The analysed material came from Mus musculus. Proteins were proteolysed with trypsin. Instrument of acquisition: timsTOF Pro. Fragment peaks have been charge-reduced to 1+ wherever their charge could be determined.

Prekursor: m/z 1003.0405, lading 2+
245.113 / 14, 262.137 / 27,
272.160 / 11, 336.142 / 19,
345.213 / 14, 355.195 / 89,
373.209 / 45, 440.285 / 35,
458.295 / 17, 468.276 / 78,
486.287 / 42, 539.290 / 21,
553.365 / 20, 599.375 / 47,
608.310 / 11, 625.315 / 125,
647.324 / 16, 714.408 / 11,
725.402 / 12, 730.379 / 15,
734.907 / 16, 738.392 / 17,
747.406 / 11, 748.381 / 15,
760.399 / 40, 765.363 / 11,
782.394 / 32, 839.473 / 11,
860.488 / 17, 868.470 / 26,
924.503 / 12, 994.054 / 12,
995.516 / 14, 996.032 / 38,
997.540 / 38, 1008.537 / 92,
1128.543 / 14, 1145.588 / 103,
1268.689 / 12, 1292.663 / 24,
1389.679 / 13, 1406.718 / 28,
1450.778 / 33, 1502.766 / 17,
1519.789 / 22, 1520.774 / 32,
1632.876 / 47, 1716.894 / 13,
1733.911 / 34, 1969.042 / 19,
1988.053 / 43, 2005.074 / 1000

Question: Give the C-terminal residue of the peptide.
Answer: Lysine [K].

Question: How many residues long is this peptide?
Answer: It has 18 residues.

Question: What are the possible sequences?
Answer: GTLTILNFHGNVISYIDK
Reliability: 99%

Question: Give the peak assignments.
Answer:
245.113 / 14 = y2-NH3, 262.137 / 27 = y2,
272.160 / 11 = b3, 336.142 / 19 = none,
345.213 / 14 = a4, 355.195 / 89 = b4-H2O,
373.209 / 45 = b4, 440.285 / 35 = none,
458.295 / 17 = a5, 468.276 / 78 = b5-H2O,
486.287 / 42 = b5, 539.290 / 21 = none,
553.365 / 20 = none, 599.375 / 47 = b6,
608.310 / 11 = none, 625.315 / 125 = y5,
647.324 / 16 = none, 714.408 / 11 = none,
725.402 / 12 = b14-H2O²⁺, 730.379 / 15 = none,
734.907 / 16 = none, 738.392 / 17 = y6,
747.406 / 11 = none, 748.381 / 15 = none,
760.399 / 40 = y13²⁺, 765.363 / 11 = none,
782.394 / 32 = none, 839.473 / 11 = none,
860.488 / 17 = b8, 868.470 / 26 = none,
924.503 / 12 = none, 994.054 / 12 = precursor-H2O²⁺,
995.516 / 14 = none, 996.032 / 38 = none,
997.540 / 38 = b9, 1008.537 / 92 = y9,
1128.543 / 14 = none, 1145.588 / 103 = y10,
1268.689 / 12 = none, 1292.663 / 24 = y11,
1389.679 / 13 = y12-NH3, 1406.718 / 28 = y12,
1450.778 / 33 = b14-NH3, 1502.766 / 17 = y13-NH3,
1519.789 / 22 = y13, 1520.774 / 32 = none,
1632.876 / 47 = y14, 1716.894 / 13 = y15-NH3,
1733.911 / 34 = y15, 1969.042 / 19 = none,
1988.053 / 43 = none, 2005.074 / 1000 = precursor

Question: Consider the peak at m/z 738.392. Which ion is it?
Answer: The peak at m/z 738.392 is assigned to y6, which represents the last 6 residues (ISYIDK), charge 1+.